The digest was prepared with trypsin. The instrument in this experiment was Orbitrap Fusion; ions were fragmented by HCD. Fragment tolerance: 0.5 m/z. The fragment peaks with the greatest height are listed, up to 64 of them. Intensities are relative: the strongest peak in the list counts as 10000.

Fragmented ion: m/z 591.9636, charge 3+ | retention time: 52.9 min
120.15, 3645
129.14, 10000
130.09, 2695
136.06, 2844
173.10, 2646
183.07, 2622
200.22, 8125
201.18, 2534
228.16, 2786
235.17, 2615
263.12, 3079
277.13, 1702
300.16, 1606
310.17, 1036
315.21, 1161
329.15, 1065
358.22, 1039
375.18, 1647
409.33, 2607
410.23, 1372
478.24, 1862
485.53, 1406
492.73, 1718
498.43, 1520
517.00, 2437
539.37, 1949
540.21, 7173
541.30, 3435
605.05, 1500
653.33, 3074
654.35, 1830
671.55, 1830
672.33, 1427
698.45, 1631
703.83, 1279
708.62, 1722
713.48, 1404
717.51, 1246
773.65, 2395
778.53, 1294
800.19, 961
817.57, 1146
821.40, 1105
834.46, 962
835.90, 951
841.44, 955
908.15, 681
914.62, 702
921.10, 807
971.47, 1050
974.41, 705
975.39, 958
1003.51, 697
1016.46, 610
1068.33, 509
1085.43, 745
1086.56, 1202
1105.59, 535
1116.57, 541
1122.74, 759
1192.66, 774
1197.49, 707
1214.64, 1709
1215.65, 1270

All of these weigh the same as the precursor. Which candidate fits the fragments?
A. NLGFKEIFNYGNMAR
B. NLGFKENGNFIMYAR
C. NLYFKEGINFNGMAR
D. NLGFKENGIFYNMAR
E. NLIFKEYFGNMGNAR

Pick B, NLGFKENGNFIMYAR.

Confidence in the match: very strong
Explained peaks:
| m/z | ion |
|---|---|
| 200.22 | a2 |
| 540.21 | y4 |
| 120.15 | imm. F |
| 541.30 | y4 iso1 |
| 653.33 | y5 |
| 136.06 | imm. Y |
| 228.16 | b2 |
| 409.33 | y3 |
| 1214.64 | y10 |
| 1215.65 | y10 iso1 |
| 971.47 | y8 |
| 800.19 | y6 or b14^2 |
| 1085.43 | y9 |
| 1197.49 | y10-NH3 |
| 974.41 | b9 |
| 914.62 | y7 |